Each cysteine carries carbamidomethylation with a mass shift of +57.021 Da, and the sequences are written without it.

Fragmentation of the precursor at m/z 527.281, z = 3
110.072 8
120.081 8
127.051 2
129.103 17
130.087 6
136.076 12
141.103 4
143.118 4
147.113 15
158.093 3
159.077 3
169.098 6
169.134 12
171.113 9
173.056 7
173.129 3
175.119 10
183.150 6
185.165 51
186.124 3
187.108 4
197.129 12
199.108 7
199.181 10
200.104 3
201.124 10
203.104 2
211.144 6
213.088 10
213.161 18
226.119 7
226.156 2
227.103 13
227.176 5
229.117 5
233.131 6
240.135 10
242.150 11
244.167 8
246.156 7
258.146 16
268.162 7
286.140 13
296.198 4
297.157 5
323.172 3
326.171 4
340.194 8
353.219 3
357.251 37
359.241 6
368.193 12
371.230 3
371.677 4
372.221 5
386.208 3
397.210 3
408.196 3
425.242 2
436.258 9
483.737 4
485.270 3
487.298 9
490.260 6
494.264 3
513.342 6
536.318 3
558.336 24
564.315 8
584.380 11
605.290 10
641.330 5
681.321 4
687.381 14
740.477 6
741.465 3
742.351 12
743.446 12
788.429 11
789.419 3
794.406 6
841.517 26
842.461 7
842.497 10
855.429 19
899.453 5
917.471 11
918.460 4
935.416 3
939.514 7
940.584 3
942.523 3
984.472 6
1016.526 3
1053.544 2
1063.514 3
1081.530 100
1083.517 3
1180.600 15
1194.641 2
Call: AGPAAPVVETEAQIAR
Est. probability: 90%
Elemental formula: C68H114N20O23
Matched intensity: 16%
Cleavages seen: 12 of 15
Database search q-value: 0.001
Protein match: Tetratricopeptide repeat protein 1 (SMACR_03750, A0A8S8ZH66)
Residues: 145-160
Organism: Sordaria macrospora
Order not shown by the fragments: A1-P3, P6-V7
Labelled peaks:
158.09: y1-NH3
175.12: y1
226.12: b3
246.16: y2
297.16: b4
359.24: y3
368.19: b5
386.21: y7-NH3²⁺
487.30: y4
536.32: a7
558.34: y5
564.32: b7
687.38: y6
788.43: y7
899.45: y8-H2O
917.47: y8
1194.64: y11-H2O

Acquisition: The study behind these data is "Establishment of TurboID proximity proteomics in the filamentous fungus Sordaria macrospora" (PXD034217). This one is from Sordaria macrospora. Conditions of this sample: material: mycelium; medium: Sordaria Westergaard's medium with 50 nM biotin and 40 mg/L arginine; time: 4 days growth; treatment: biotin boost 10 µM, 30 min; extract: biotin affinity purification (Strep-Tactin). Digestion was done with trypsin. The experiment used Q Exactive HF as its mass spectrometer. These are deconvoluted peaks, so an ion of higher charge, the precursor included, can appear at its 1+ m/z.